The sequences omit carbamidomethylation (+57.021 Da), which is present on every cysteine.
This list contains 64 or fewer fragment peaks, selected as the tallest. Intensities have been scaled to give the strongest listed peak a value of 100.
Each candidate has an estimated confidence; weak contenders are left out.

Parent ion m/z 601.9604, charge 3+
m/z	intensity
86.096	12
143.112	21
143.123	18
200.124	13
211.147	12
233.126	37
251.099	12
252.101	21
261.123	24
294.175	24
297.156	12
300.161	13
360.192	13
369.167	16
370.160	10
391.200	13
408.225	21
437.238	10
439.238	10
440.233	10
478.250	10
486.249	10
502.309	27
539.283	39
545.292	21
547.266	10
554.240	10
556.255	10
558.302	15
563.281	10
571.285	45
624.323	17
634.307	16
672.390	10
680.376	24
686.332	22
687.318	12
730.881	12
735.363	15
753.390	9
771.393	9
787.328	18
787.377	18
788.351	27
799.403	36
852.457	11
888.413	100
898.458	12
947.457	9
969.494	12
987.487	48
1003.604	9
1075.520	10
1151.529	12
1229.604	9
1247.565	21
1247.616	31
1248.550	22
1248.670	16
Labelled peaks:
294.175 → y2
408.225 → y3
571.285 → y4
787.377 → y6
888.413 → y7
987.487 → y8
1247.616 → y10
391.200 → y3-NH3
1229.604 → y10-H2O
539.283 → b6-H2O
799.403 → b8-H2O
898.458 → b9-H2O
360.192 → int. VPY
86.096 → imm. L/I
Possible identities: {"GIEGTVPYVTTDYNFK": "strong, 90%"}
Bond coverage: 7 of 15; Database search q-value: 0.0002; Order not shown by the fragments: G1-V6, P7-Y8, T11-D12, F15-K16

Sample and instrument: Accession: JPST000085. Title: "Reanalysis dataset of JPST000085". organism=Homo sapiens. Sample conditions: strain: 585A1 induced pluripotent stem cell line; material: cells. Digestion enzyme: trypsin. The instrument in this experiment was TripleTOF 5600.